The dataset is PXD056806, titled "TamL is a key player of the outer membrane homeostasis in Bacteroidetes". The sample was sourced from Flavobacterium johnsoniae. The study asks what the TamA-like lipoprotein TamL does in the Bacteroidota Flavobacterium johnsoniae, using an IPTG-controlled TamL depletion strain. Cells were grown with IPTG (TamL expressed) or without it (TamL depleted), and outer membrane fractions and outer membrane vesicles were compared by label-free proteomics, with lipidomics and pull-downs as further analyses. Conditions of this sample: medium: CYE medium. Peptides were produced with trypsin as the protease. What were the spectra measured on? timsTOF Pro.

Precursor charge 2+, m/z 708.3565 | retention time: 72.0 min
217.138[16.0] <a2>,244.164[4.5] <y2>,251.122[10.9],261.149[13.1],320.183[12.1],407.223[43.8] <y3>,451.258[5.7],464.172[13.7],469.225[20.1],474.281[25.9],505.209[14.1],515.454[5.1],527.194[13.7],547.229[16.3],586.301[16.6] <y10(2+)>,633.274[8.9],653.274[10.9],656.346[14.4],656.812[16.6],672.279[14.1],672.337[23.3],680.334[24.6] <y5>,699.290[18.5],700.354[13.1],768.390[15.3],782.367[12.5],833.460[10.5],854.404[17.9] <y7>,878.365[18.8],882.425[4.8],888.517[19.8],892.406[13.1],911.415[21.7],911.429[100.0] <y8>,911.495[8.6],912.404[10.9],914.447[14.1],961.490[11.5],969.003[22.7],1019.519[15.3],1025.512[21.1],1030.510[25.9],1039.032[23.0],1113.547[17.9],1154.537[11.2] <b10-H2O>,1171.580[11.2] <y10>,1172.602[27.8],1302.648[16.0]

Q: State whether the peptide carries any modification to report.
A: Yes, the peptide bears carbamidomethylation on C8.

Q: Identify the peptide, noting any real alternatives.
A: LMFLGSSC(+57.02)IYPK (almost certain)

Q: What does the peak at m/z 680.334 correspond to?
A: It is y5 at m/z 680.334: the last 5 residues (CIYPK), charge 1+.